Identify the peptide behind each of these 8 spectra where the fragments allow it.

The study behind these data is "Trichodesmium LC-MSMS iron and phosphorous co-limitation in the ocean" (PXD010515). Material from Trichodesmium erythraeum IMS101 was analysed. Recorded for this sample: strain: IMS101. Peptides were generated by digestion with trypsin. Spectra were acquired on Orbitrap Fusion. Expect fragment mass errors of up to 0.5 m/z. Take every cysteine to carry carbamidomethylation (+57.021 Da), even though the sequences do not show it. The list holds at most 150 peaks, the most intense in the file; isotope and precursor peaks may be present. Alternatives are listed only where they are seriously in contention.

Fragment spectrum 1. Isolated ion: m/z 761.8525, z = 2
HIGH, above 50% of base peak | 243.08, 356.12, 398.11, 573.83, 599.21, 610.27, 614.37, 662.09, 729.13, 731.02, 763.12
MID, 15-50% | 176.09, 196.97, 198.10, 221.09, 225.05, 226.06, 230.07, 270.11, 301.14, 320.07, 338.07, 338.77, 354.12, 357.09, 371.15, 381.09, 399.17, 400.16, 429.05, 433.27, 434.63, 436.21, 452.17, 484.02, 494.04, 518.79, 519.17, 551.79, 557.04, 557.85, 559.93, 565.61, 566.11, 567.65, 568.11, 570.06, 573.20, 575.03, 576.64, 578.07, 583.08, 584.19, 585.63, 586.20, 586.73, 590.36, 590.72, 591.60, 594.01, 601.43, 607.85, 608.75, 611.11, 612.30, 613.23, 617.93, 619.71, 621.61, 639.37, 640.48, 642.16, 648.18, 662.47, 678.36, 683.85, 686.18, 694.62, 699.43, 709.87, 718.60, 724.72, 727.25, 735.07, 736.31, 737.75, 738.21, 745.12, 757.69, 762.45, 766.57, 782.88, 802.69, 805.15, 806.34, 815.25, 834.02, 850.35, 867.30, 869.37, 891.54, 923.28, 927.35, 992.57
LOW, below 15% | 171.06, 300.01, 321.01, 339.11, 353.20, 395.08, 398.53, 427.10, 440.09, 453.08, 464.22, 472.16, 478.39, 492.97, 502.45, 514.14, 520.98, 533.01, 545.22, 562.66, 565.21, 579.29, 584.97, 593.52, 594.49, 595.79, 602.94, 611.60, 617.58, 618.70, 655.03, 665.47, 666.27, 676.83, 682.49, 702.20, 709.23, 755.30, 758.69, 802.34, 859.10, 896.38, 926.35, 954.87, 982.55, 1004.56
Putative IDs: unknown

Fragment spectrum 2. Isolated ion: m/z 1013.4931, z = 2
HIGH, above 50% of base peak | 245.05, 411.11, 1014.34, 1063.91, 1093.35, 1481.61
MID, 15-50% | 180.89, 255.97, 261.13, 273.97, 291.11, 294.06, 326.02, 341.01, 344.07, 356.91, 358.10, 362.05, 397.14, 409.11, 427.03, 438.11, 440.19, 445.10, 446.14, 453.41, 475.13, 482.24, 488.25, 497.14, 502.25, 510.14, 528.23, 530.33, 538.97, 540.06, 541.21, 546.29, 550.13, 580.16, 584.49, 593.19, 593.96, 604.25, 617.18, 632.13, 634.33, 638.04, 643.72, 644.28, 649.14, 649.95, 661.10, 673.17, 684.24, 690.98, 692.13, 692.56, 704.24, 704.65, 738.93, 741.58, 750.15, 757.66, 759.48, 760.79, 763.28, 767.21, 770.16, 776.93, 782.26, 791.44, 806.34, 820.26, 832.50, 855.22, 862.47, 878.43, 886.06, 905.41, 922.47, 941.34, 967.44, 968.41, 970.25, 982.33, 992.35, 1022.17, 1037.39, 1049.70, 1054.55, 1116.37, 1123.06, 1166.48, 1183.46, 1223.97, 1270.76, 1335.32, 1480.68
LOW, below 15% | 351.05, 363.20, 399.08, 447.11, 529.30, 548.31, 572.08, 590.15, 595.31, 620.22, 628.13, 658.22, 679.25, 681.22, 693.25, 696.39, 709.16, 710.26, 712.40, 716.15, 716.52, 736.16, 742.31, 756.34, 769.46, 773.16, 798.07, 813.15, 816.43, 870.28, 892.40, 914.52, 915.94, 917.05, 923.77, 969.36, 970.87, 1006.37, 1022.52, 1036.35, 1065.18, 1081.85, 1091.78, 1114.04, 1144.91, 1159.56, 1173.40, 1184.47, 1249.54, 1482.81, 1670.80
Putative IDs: not identified

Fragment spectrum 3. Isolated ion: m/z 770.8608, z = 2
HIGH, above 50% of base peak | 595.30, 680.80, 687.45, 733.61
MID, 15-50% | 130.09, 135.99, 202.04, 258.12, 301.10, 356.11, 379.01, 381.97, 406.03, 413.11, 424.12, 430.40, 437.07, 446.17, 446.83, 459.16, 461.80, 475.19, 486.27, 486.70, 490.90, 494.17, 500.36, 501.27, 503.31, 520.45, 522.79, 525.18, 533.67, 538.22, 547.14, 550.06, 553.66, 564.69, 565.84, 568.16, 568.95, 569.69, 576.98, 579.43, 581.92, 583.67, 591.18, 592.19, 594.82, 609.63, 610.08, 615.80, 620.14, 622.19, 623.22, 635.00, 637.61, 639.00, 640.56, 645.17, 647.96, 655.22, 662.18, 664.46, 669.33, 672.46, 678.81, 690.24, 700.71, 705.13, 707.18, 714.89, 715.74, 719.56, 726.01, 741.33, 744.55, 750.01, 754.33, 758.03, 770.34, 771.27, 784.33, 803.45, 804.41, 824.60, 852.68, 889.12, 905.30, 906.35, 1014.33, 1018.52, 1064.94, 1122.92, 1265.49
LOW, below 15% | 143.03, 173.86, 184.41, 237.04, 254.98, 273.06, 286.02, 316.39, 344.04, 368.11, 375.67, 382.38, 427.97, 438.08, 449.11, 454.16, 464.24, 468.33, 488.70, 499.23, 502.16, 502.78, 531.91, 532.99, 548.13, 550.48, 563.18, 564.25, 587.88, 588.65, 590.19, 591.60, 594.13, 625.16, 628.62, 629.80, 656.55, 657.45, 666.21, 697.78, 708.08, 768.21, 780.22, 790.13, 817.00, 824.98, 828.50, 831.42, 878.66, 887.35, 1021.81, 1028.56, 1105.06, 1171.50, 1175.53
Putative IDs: no peptide assigned

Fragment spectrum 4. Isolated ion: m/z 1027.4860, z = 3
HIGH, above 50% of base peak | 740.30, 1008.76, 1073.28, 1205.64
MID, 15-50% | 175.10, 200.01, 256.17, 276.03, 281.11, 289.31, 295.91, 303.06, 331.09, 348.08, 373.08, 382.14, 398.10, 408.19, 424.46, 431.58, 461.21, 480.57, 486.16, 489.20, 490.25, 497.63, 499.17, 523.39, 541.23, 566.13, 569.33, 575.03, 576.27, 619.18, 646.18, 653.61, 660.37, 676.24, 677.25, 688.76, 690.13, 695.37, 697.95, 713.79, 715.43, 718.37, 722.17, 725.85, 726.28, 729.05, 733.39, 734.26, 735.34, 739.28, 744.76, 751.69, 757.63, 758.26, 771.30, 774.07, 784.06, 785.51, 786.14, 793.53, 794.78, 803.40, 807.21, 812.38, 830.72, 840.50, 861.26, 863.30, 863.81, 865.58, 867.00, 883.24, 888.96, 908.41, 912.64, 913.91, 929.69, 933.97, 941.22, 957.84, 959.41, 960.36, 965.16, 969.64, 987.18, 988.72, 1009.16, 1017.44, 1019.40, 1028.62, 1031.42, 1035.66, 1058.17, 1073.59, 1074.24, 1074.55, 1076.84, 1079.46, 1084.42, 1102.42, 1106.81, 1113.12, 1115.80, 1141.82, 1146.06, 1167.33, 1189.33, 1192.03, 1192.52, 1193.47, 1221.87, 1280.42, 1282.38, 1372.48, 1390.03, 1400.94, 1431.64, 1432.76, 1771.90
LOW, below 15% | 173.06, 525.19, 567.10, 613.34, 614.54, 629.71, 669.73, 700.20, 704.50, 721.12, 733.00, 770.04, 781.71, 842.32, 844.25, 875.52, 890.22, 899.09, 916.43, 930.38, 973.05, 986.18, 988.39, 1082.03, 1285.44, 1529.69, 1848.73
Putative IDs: not identified

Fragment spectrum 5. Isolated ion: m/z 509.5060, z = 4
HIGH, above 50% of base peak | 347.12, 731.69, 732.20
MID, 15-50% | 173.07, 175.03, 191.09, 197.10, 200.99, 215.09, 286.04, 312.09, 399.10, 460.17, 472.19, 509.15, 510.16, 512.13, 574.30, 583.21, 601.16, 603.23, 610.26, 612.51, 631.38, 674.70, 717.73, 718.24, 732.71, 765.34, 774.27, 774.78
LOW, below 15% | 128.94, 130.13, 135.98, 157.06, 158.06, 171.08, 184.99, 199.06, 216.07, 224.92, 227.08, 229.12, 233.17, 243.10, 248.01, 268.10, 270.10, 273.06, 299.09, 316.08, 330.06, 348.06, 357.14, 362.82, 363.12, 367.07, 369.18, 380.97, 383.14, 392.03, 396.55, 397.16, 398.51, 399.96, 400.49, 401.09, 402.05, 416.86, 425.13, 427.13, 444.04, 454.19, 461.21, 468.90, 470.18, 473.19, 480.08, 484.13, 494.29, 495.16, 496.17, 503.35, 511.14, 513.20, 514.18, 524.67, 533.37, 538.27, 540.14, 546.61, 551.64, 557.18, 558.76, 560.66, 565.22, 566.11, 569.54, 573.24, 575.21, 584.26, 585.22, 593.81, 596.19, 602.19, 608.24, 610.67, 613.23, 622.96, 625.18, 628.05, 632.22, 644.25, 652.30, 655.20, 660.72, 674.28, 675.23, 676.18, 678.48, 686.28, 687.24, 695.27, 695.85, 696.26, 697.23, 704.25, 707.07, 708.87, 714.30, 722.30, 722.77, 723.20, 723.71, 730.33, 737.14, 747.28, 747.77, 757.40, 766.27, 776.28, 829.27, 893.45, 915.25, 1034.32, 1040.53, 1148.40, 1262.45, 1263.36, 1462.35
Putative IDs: not identified

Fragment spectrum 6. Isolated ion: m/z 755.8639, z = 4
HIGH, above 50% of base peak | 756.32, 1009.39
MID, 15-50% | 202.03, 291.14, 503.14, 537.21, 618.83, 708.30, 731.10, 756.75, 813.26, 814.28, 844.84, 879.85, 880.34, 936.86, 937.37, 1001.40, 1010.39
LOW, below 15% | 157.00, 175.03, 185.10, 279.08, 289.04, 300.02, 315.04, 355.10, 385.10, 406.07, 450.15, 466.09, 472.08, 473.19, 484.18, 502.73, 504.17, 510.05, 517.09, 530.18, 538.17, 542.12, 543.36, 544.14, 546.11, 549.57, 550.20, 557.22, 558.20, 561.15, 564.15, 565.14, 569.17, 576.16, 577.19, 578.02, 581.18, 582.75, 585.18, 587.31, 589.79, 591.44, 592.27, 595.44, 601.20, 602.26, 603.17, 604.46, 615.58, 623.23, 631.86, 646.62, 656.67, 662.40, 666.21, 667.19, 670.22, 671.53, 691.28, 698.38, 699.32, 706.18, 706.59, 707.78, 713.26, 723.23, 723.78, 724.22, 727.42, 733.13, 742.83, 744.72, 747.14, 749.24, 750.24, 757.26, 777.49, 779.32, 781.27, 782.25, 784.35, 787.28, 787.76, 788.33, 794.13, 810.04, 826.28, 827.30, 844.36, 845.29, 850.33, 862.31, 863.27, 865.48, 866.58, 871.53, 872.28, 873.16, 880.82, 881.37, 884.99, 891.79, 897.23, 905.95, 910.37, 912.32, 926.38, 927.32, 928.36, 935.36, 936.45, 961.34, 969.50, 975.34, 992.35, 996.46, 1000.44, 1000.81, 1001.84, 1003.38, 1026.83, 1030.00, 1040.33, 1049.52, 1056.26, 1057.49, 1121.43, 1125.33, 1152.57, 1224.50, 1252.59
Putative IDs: unidentified

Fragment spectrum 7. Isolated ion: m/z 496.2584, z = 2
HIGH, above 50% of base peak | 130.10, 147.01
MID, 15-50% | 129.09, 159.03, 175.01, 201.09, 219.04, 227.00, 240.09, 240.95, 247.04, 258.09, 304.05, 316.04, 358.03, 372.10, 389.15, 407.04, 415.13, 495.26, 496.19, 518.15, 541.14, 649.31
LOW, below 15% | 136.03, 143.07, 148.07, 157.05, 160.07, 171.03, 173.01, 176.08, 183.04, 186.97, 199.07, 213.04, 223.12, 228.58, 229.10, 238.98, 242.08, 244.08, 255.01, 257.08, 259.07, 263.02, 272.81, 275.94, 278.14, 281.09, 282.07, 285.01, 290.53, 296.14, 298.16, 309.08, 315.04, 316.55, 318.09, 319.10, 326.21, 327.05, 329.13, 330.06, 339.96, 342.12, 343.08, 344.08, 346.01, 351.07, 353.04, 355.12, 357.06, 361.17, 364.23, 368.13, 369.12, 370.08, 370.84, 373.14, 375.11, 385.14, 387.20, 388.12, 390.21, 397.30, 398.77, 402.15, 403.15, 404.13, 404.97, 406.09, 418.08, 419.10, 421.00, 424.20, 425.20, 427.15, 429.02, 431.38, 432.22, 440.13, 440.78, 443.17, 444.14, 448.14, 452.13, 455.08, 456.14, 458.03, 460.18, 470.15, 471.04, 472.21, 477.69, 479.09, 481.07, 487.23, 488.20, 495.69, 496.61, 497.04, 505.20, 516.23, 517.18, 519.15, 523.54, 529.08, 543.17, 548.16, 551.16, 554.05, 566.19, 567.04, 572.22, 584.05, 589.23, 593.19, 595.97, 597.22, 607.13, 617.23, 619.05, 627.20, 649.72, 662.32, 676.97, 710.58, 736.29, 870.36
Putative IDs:
#1 VFGLAEVEQ: 0.80
Ion assignments: [(147.01, "y1"), (219.04, "a2"), (229.10, "b2-H2O"), (247.04, "b2"), (304.05, "b3"), (375.11, "y3"), (470.15, "b5-H2O"), (488.20, "b5"), (617.23, "b6")]

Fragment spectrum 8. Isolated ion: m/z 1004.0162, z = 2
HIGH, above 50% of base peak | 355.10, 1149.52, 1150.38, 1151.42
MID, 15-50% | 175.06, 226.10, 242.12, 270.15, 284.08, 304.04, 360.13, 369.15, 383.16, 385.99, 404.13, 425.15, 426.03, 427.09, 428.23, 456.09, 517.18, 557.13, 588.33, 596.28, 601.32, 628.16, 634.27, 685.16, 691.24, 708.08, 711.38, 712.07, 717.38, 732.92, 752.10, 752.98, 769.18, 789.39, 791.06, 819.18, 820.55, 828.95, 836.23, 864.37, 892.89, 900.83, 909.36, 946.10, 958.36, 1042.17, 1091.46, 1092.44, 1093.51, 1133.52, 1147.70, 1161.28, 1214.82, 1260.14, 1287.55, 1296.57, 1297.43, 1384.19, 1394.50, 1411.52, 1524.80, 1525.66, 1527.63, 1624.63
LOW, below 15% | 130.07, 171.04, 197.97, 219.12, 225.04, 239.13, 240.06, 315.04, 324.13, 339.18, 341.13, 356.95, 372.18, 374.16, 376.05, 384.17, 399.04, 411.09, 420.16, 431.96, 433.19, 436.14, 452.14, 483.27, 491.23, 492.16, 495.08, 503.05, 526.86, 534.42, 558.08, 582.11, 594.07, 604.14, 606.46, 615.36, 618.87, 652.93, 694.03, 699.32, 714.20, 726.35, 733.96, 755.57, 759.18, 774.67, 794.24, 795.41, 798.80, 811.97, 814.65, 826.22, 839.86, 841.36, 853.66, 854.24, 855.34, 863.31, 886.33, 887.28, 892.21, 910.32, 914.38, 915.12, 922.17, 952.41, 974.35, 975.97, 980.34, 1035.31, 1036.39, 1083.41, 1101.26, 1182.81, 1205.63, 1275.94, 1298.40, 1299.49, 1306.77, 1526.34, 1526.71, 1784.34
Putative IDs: no confident match